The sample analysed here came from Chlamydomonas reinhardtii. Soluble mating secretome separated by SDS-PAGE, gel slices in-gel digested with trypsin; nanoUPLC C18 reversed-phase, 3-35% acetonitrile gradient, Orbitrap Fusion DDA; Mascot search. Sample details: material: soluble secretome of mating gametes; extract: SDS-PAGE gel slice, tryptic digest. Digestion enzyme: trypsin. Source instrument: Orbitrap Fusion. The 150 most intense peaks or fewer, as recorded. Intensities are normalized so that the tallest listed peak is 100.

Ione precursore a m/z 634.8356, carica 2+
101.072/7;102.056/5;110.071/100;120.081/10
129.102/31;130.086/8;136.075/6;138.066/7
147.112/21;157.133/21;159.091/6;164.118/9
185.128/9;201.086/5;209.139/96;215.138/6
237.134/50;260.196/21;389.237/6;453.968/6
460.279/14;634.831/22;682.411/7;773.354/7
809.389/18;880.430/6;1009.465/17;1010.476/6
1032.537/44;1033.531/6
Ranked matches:
1. HVGDTWLAELK (prob. 0.99)
Modified residues: none; Elemental formula: C58H89N15O17; Theoretical neutral mass: 1267.6561 Da; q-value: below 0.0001; Source protein: Protein BCCIP homolog (CHLRE_03g200991v5, A0A2K3DZK3); Order taken from the database: H1-V2, G3-L7
Ion assignments:
- 102.06: Imm-E
- 110.07: Imm-H
- 129.10: y(1)-18
- 130.09: y(1)-17
- 147.11: y(1)
- 157.13: int. LA-28
- 159.09: Imm-W
- 185.13: int. LA
- 201.09: int. AE
- 209.14: a(2)
- 237.13: b(2)
- 260.20: y(2)
- 389.24: y(3)
- 460.28: y(4)
- 634.83: precursor^2
- 809.39: b(7)
- 880.43: b(8)
- 1009.47: b(9)
- 1010.48: b(9) 13C
- 1032.54: y(9)